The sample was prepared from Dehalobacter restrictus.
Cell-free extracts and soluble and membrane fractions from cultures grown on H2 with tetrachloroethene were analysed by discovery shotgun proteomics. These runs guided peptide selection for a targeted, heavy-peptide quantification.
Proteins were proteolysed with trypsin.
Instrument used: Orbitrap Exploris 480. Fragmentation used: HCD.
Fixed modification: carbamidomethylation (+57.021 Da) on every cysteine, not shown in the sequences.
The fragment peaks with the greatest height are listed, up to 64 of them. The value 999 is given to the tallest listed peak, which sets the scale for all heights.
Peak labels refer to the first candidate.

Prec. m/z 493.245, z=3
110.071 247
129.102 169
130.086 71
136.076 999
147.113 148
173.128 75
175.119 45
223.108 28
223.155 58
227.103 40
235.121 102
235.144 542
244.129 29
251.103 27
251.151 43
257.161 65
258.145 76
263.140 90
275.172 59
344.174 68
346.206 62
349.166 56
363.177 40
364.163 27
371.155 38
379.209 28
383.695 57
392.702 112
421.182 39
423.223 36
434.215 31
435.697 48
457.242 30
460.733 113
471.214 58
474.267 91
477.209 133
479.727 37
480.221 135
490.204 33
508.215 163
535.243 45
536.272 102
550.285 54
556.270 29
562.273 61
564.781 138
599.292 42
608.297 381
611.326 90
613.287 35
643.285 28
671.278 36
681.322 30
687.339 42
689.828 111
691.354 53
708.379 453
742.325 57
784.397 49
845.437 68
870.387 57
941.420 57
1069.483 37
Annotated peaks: 147.113 [y1], 275.172 [y2], 346.206 [y3], 474.267 [y4], 611.326 [y5], 708.379 [y6], 845.437 [y7], 423.223 [y7++], 536.272 [y9++], 564.781 [y10++], 608.297 [y11++], 689.828 [y12++], 263.140 [b2], 129.102 [y1-H2O], 130.086 [y1-NH3], 257.161 [y2-H2O], 258.145 [y2-NH3], 457.242 [y4-NH3], 691.354 [y6-NH3], 556.270 [y10-NH3++], 599.292 [y11-H2O++], 235.144 [a2], 223.108 [internal-YS-CO], 227.103 [internal-PE], 235.121 [internal-HP], 251.103 [internal-YS], 363.177 [internal-PHQ], 364.163 [internal-PEH], 371.155 [internal-SGPE], 421.182 [internal-GPEH], 434.215 [internal-PHQA], 562.273 [internal-PHQAQ], 110.071 [H immonium], 136.076 [Y immonium]
Interpretation: VYSGPEHPHQAQK
Match probability: 0.99
Close rivals: n/a
Modifications: none
Cleavages seen: 11 of 12
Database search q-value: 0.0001
Protein: Large ribosomal subunit protein uL13 (rplM, A0A857DFT7)
Location: 125-137
Precursor neutral mass: 1476.713 Da
Order taken from the database: P5-E6